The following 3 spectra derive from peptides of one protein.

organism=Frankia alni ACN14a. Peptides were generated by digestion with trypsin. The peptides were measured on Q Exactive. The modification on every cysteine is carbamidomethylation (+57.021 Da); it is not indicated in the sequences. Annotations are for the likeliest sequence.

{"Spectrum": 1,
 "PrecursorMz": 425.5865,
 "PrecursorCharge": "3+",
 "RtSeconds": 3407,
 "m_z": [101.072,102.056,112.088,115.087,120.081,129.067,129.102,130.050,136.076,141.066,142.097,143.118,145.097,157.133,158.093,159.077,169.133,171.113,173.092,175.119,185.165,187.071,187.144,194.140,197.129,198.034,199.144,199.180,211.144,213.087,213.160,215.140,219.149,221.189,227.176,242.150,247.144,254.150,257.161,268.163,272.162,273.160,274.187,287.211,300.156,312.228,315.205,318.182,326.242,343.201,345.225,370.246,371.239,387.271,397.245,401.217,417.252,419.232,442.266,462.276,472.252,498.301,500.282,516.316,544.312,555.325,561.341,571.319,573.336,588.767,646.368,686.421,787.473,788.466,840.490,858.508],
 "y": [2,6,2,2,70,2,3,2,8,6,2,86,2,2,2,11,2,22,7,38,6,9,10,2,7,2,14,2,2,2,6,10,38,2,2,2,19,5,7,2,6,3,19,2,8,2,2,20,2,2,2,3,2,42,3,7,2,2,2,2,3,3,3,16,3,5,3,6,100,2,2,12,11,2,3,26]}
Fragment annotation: 175.119: y1 +R, 274.187: y2 +V, 387.271: y3 +I, 194.140: y3²⁺, 516.316: y4 +E, 573.336: y5 +G, 686.421: y6 +I, 787.473: y7 +T, 858.508: y8 +A, 171.113: b2 +GL, 318.182: b3 +F, 417.252: b4 +V, 158.093: y1-NH3, 257.161: y2-NH3, 370.246: y3-NH3, 498.301: y4-H2O, 555.325: y5-H2O, 840.490: y8-H2O, 544.312: y10-NH3²⁺, 571.319: b6-H2O, 143.118: a2, 145.097: internal AT-CO, 159.077: internal GE-CO, 173.092: internal AT, 185.165: internal IV-CO, 187.071: internal GE, 187.144: internal TI-CO, 197.129: internal TI-H2O, 213.160: internal IV, 215.140: internal TI, 219.149: internal FV-CO, 247.144: internal FV, 254.150: internal VAT-H2O, 272.162: internal VAT, 300.156: internal IGE, 343.201: internal ATIG, 419.232: internal FVAT, 102.056: imm(E), 112.088: imm(R-NH3), 120.081: imm(F)
Sequences that fit: {"GLFVATIGEIVR": "very strong, 99%"}

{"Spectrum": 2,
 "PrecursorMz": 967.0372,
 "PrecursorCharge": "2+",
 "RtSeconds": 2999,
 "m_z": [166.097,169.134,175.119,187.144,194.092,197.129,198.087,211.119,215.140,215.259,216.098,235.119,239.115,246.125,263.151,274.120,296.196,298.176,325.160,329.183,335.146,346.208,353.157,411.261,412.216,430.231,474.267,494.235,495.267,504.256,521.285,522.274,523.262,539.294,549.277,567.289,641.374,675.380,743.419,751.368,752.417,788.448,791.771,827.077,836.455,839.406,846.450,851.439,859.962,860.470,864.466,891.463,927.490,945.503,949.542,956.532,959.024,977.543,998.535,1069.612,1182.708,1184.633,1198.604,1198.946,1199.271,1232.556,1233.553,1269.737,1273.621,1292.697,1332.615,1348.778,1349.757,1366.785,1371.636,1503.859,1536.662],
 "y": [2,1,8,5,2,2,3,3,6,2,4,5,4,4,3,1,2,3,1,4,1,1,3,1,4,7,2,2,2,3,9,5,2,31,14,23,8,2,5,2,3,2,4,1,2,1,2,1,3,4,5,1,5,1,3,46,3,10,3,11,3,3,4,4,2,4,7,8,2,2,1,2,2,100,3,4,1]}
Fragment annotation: 175.119: y1 +R, 641.374: y7, 788.448: y8 +F, 956.532: y10 +PA, 1069.612: y11 +L, 1182.708: y12 +L, 1269.737: y13 +S, 1366.785: y14 +P, 1503.859: y15 +H, 752.417: y15²⁺, 859.962: y17²⁺ +NT, 215.140: b2 +TI, 329.183: b3 +N, 430.231: b4 +T, 567.289: b5 +H, 751.368: b7 +PS, 864.466: b8 +L, 977.543: b9 +L, 1292.697: b12 +PAF, 1348.778: y14-H2O, 1349.757: y14-NH3, 675.380: y14-NH3²⁺, 743.419: y15-H2O²⁺, 197.129: b2-H2O, 412.216: b4-H2O, 549.277: b5-H2O, 846.450: b8-H2O, 187.144: a2, 539.294: a5, 949.542: a9, 198.087: internal NT-H2O, 211.119: internal TH-CO, 216.098: internal NT, 235.119: internal HP, 239.115: internal TH, 298.176: internal PSL, 335.146: internal NTH-H2O, 353.157: internal NTH, 411.261: internal PSLL, 860.470: y17²⁺ 13C
Sequences that fit: {"TINTHPSLLPAFPGAAAVR": "very strong, 99%"}

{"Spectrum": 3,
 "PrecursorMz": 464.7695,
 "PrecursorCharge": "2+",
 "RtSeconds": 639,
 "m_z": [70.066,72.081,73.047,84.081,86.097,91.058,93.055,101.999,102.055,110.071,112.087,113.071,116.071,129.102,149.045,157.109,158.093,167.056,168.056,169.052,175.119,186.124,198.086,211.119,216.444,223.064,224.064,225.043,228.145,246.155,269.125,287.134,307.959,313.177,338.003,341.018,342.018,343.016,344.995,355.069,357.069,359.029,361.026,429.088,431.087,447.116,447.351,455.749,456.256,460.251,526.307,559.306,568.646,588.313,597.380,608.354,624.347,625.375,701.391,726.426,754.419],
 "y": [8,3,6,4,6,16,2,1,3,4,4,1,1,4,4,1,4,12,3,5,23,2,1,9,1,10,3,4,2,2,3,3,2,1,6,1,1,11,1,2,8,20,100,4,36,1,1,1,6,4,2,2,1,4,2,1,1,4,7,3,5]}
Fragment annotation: 175.119: y1 +R, 460.251: y4 +GVE, 588.313: y5 +Q, 701.391: y6 +I, 228.145: b2 +AR, 526.307: b5 +IQG, 625.375: b6 +V, 754.419: b7 +E, 157.109: y1-H2O, 158.093: y1-NH3, 287.134: y2-NH3, 211.119: b2-NH3, 608.354: b6-NH3, 597.380: a6, 726.426: a7, 456.256: precursor-NH3²⁺, 72.081: imm(V), 86.097: imm(L/I), 102.055: imm(E), 112.087: imm(R-NH3)
Sequences that fit: {"ARIQGVER": "very strong, 99%"}

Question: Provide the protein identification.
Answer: Phosphoribosylglycinamide formyltransferase (purN, Q0RRJ5).

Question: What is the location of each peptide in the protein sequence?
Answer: TINTHPSLLPAFPGAAAVR (104-122), ARIQGVER (167-174), GLFVATIGEIVR (175-186).

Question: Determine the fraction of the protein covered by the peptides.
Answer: 39/223 residues (17%).